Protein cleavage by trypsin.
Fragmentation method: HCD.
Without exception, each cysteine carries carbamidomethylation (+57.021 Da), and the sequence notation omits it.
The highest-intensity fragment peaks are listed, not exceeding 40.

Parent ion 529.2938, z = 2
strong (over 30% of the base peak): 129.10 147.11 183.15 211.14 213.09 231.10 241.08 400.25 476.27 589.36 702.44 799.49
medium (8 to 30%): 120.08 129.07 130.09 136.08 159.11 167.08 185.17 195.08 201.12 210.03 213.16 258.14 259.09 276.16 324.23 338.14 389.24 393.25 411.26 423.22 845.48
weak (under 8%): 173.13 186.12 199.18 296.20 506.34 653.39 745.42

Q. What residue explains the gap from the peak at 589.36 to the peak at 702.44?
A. Here the gap is 113.08, a match for leucine or isoleucine (L/I) with its residue mass of 113.08.

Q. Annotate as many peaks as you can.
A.
* 129.10 = y1-H2O
* 130.09 = y1-NH3
* 147.11 = y1
* 173.13 = internal LS-CO
* 183.15 = internal PI-CO
* 201.12 = internal LS
* 211.14 = internal PI
* 231.10 = a2
* 241.08 = b2-H2O
* 258.14 = y2-H2O
* 259.09 = b2
* 276.16 = y2
* 324.23 = internal PIL
* 338.14 = b3-H2O
* 389.24 = y3
* 400.25 = y7++
* 411.26 = internal PILS
* 476.27 = y4
* 589.36 = y5
* 653.39 = internal PILSIE
* 702.44 = y6
* 799.49 = y7

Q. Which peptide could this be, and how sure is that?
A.
1) EEPILSIEK 99%

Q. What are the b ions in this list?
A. b2.

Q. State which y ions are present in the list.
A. y1, y2, y3, y4, y5, y6 and y7.